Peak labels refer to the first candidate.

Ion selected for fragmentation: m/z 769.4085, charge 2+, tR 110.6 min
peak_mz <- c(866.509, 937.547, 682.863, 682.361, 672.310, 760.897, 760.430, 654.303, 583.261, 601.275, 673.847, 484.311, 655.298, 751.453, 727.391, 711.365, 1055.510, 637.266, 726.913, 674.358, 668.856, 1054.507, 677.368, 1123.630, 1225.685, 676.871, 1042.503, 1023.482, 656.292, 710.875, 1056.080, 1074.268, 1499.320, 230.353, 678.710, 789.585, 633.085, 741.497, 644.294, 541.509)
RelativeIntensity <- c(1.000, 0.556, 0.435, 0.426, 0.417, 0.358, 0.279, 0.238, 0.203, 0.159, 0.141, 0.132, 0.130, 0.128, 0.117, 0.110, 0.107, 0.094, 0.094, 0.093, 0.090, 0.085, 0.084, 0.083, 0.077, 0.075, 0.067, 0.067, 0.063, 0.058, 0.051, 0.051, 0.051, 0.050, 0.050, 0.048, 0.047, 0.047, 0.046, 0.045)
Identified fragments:
m/z 484.311: y5
m/z 866.509: y8 +PER
m/z 937.547: y9 +A
m/z 1123.630: y10 +W
m/z 676.871: y12++ +QT
m/z 601.275: b5
m/z 672.310: b6 +A
m/z 1054.507: b9 +PER
m/z 682.361: b12++ +PLV
m/z 710.875: b13++ +G
m/z 751.453: y7-H2O
m/z 583.261: b5-H2O
m/z 654.303: b6-H2O
m/z 673.847: b12-NH3++
m/z 760.897: precursor-NH3++
m/z 677.368: y12++ isotope
m/z 682.863: b12++ isotope
m/z 1055.510: b9 isotope
Leading candidate: GQQTWAPERPLVGV (near certain, 99%)
Modified residues: none | Chemical formula: C69H108N20O20 | Error: -1.6 ppm | Share of listed intensity explained: 73% | Bond coverage: 7 of 13 | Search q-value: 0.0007 | Source protein: Filamin-A (FLNA, P21333) | Observed mass: 1536.802 Da

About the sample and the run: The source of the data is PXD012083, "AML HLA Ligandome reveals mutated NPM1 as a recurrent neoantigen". Organism(s): Homo sapiens. Sample conditions: material: peripheral blood mononuclear cells; clinical group: acute myeloid leukemia; extract: HLA-bound peptides (immunoprecipitation). Measurement was carried out with no protease digestion. Precursors were fragmented using CID.